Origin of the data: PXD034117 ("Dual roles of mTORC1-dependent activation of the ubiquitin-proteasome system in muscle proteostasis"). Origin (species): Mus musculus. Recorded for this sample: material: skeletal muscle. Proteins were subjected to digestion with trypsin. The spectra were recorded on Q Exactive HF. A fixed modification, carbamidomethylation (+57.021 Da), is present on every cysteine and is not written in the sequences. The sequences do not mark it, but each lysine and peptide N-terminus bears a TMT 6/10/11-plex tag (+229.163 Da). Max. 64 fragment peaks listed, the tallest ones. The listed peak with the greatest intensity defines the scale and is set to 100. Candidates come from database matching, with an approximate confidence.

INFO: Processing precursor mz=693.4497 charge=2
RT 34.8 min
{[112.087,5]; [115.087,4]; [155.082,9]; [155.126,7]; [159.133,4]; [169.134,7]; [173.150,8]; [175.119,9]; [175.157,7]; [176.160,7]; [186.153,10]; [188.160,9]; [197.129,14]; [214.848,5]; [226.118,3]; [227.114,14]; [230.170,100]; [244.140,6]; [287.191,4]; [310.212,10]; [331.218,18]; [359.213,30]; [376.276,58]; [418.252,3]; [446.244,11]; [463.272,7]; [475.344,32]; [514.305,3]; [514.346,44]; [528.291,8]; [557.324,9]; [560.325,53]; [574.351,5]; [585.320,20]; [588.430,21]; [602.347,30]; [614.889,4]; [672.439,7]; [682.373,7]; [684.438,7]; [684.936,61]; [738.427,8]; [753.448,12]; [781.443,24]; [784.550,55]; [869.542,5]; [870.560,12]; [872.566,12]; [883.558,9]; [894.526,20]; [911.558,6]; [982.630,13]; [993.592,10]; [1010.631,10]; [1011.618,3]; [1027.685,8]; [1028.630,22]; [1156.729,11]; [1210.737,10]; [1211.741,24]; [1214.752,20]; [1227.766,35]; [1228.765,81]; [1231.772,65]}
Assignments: imm R-NH3 (112.09) | int PV-CO (169.13) | int PV (197.13) | cleaved tag (230.17) | int SR (244.14) | int PVI (310.21) | a1 (331.22) | b1 (359.21) | y1 (376.28) | a2 (418.25) | b2 (446.24) | y2 (475.34) | y7²⁺ (514.35) | a3 (574.35) | b3-NH3 (585.32) | y3 (588.43) | b3 (602.35) | b4-NH3 (682.37) | precursor-H2O²⁺ (684.44) | precursor-NH3²⁺ (684.94) | b5-NH3 (781.44) | y5 (784.55) | a6 (883.56) | b6-NH3 (894.53) | b6 (911.56) | b7-NH3 (993.59) | y7 (1027.69)
Call: ESRPVIVK
Confidence: 99%
Formula: C57[13C]8H114N14[15N]2O16; Theoretical neutral mass: 1384.8808 Da; Error: +2.9 ppm; Explained intensity: 54%; Backbone bonds with an ion: 6 of 7; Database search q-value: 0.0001; Measured neutral mass: 1384.885 Da; Order not shown by the fragments: P4-V5